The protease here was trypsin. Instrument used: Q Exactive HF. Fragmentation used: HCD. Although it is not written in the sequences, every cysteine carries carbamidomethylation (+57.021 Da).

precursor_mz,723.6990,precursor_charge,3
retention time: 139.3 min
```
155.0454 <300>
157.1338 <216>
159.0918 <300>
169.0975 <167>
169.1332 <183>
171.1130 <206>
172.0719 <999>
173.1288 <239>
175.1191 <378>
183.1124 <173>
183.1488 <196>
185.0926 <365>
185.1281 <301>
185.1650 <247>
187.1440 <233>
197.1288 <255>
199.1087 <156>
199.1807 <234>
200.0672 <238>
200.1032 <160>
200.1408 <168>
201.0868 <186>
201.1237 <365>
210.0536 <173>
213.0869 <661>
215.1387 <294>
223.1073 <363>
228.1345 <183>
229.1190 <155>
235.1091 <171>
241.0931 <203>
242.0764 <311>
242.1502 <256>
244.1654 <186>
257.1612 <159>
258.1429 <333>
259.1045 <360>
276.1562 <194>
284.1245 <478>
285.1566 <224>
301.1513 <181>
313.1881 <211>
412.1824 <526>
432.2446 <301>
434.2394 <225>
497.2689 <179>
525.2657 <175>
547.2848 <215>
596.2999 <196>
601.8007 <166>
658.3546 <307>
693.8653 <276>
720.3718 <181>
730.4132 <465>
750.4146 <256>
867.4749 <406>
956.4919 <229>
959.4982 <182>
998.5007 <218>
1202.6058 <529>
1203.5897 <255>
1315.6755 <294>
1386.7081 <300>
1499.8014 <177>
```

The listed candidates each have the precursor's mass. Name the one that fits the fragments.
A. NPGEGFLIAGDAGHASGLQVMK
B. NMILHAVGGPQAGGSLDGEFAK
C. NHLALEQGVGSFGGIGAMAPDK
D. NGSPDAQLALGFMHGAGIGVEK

D - NGSPDAQLALGFMHGAGIGVEK. b and y ions matched in the spectrum: 1 for A, 1 for B, 1 for C and 16 for D.

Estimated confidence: 0.99
Interpreted peaks:
- y2, 276.1562
- y4, 432.2446
- y8, 730.4132
- y9, 867.4749
- y9^2, 434.2394
- y10, 998.5007
- y12, 1202.6058
- y12^2, 601.8007
- y13, 1315.6755
- y13^2, 658.3546
- y14, 1386.7081
- y14^2, 693.8653
- y15, 1499.8014
- y15^2, 750.4146
- b2, 172.0719
- b3, 259.1045
- y2-18, 258.1429
- b2-17, 155.0454
- b3-18, 241.0931
- b3-17, 242.0764
- GIG internal, 228.1345
- ALG internal, 242.1502
- PDA internal, 284.1245
- AQL internal, 313.1881
- PDAQ internal, 412.1824
- PDAQL internal, 525.2657